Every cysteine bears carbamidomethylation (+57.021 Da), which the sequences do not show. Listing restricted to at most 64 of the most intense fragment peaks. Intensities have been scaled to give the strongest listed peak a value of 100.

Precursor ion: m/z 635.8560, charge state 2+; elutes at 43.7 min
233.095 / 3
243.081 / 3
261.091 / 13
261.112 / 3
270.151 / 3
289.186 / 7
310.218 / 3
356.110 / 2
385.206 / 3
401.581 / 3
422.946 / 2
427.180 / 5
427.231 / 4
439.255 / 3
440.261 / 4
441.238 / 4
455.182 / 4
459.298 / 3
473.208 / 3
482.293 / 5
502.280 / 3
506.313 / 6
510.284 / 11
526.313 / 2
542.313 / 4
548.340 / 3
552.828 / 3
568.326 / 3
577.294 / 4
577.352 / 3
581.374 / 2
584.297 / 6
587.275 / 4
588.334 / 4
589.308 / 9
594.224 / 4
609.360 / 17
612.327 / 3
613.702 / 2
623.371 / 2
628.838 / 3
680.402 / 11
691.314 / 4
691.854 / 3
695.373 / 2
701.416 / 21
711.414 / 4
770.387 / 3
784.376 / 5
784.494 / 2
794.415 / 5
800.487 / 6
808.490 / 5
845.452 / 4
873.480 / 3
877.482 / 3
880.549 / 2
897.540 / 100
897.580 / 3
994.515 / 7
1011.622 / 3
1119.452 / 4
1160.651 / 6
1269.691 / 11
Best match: EMLPVLEAVAKA - firm, 99%
Formula: C57H99N13O17S
Monoisotopic mass: 1269.7003 Da
Precursor error: -2.2 ppm
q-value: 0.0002
Protein match: Chaperonin GroEL (groEL, P0A6F7)
Protein's organism: Escherichia coli
Specificity: one end was not made by the enzyme
Residues whose order the peaks leave open: E1-M2, A8-V9, A10-A12
Marked peaks:
- a2, 233.095
- b2-18, 243.081
- b2, 261.091
- y3, 289.186
- internal-PVLE, 439.255
- y5, 459.298
- y6, 588.334
- internal-PVLEAV, 609.360
- y7, 701.416
- b7-18, 794.415
- y8, 800.487
- y9, 897.540

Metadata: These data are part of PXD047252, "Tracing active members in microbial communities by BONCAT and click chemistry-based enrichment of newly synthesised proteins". The study's record names Saccharomyces cerevisiae and Escherichia coli str. K-12 substr. W3110. Conditions of this sample: extract: newly synthesised protein eluate (amino acid-blocked streptavidin beads). The digesting enzyme was trypsin. The mass spectrometer used for acquisition was Bruker Daltonics timsTOF series.